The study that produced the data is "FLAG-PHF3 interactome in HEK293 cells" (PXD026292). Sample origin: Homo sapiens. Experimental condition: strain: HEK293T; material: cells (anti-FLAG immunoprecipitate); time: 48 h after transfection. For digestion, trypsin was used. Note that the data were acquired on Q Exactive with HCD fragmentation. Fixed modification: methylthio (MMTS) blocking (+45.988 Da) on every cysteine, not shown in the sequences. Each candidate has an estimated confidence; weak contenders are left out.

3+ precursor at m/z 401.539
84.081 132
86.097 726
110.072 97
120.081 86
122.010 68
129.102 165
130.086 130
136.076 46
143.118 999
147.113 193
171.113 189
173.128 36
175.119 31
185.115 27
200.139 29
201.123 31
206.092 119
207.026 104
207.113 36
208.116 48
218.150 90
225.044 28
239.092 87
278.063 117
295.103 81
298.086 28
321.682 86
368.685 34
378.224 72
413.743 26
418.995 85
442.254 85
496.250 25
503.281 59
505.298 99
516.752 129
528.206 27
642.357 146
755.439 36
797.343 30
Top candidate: GLCGAIHSSIAK, probability 0.99
PTMs: only the fixed ones
Monoisotopic mass: 1201.5947 Da
Share of listed intensity explained: 79%
Cleavages seen: 8 of 11
Source protein: ATP synthase F(1) complex subunit gamma, mitochondrial (ATP5F1C, P36542)
Position in protein: 101-112
Order not shown by the fragments: G1-L2, S8-I10
Assignments:
immonium K-NH3 84.081
immonium L/I 86.097
immonium H 110.072
y1-H2O 129.102
y1-NH3 130.086
a2 143.118
y1 147.113
b2 171.113
y2-H2O 200.139
y2-NH3 201.123
int(CG) 207.026
y2 218.150
int(CGA) 278.063
y6^2+ 321.682
y7^2+ 378.224
y8^2+ 413.743
y9^2+ 442.254
y5 505.298
y10^2+ 516.752
y6 642.357
y7 755.439